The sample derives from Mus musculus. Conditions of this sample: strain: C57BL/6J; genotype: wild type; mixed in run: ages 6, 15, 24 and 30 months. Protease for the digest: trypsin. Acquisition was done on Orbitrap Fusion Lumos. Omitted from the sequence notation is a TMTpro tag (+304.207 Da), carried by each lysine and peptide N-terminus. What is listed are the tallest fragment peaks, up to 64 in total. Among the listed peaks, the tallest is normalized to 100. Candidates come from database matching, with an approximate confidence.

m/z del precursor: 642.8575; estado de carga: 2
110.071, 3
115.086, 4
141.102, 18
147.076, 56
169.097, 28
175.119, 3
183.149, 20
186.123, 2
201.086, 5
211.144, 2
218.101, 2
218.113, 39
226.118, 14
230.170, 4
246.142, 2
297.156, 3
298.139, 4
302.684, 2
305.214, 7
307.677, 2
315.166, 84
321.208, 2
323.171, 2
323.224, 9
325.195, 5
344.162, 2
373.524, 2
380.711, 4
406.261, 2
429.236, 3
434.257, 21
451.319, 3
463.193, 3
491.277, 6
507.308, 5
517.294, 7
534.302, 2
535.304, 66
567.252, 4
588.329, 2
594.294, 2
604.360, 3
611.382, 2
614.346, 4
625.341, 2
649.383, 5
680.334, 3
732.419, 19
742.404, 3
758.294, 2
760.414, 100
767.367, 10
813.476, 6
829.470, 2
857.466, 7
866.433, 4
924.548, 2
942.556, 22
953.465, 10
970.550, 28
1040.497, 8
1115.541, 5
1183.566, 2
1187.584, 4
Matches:
  ETPQPIPAQ, probability 99%
Mods: only the fixed ones
Precursor mass error: -3.2 ppm
Matched intensity: 81%
Bonds covered: 7 of 8
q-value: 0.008
From protein: Ankyrin repeat domain-containing protein 2 (Ankrd2, Q9WV06)
Protein's organism: Mus musculus
Order not shown by the fragments: P3-Q4
Ion assignments: 141.102 -> internal PA-CO, 147.076 -> y1, 169.097 -> internal PA, 183.149 -> internal PI-CO, 201.086 -> y2-NH3, 211.144 -> internal PI, 218.113 -> y2, 226.118 -> internal PQ, 297.156 -> y3-H2O, 298.139 -> y3-NH3, 305.214 -> tag ion, 315.166 -> y3, 323.171 -> internal PQP, 406.261 -> a1, 434.257 -> b1, 507.308 -> a2, 517.294 -> b2-H2O, 535.304 -> b2, 604.360 -> a3, 614.346 -> b3-H2O, 732.419 -> a4, 742.404 -> b4-H2O, 760.414 -> b4, 829.470 -> a5, 857.466 -> b5, 942.556 -> a6, 970.550 -> b6